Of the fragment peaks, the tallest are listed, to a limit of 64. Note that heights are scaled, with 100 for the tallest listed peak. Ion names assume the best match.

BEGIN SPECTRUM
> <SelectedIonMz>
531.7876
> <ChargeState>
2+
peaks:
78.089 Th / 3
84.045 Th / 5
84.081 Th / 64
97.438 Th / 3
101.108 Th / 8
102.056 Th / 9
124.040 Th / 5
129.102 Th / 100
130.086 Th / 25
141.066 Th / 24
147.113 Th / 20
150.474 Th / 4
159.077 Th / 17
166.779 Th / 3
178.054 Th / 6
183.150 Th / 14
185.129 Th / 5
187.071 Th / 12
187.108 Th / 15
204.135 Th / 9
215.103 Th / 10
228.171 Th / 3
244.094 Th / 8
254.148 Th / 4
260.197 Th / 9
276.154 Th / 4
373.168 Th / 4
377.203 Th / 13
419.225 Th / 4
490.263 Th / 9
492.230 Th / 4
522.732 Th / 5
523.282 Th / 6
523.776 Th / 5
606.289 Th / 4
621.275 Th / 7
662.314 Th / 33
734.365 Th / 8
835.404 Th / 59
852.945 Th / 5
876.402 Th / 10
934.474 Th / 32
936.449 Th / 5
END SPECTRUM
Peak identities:
147.113 y1+
276.154 y2+
377.203 y3+
492.230 y4+
621.275 y5+
734.365 y6+
835.404 y7+
934.474 y8+
228.171 b2+
129.102 y1-H2O+
130.086 y1-NH3+
101.108 a1+
84.045 immonium E-H2O
84.081 immonium K-NH3
102.056 immonium E
Hits:
1. KVTLEDTEK [confident, 99%]
Intensity explained: 60%
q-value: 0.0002

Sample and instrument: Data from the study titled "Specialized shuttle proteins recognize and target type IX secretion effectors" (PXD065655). Source organism: Flavobacterium johnsoniae. The sample: strain: CJ1827 (streptomycin-resistant derivative of ATCC 17061); material: cell lysate; medium: Casitone Yeast Extract (CYE); extract: anti-GFP co-immunoprecipitation after DSSO cross-linking. The digest was prepared with trypsin. The instrument in this experiment was Q Exactive Plus. Charge deconvolution was applied to those fragments whose charge was readable.